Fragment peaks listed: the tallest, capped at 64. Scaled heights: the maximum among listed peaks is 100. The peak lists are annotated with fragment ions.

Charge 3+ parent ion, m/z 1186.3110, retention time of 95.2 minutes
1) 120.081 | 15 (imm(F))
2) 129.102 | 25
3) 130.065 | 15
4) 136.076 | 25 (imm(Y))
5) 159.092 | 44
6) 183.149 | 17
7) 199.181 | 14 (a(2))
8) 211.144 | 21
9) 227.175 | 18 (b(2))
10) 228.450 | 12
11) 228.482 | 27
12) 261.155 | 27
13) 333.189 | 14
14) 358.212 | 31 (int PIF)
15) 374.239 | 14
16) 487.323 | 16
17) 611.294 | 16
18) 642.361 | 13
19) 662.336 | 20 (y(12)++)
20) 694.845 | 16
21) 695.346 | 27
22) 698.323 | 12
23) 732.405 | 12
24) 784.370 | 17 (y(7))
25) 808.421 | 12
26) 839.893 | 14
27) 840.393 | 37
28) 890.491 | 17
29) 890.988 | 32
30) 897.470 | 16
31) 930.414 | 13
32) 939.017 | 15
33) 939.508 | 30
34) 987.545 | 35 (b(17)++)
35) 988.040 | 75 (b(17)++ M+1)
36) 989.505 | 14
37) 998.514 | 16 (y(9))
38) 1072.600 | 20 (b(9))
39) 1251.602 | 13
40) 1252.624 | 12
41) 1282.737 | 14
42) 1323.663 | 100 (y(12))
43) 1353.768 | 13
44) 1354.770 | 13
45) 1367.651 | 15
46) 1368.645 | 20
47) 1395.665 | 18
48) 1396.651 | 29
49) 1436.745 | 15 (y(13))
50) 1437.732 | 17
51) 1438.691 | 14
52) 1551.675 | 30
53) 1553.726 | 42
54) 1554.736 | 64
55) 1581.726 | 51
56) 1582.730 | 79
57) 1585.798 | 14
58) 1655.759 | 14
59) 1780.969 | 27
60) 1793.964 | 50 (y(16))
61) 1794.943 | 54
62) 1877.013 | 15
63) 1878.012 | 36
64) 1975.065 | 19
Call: LLVQDKFEVLNYTSIPIFLPEVTIGAHQTDR (confidence 90%)
Calculated mass: 3555.8977 Da
Bonds covered: 8 of 30
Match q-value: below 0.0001
Protein: NADH dehydrogenase [ubiquinone] 1 alpha subcomplex subunit 10, mitochondrial (NDUFA10, O95299)

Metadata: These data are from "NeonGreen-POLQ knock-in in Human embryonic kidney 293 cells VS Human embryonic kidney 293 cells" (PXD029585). The sample was obtained from Homo sapiens. Sample details: strain: HEK-293T; material: nuclear extract; extract: mNeonGreen-Trap immunoprecipitation. Cleavage enzyme: trypsin. Instrument: Orbitrap Exploris 480 (fragmentation by HCD).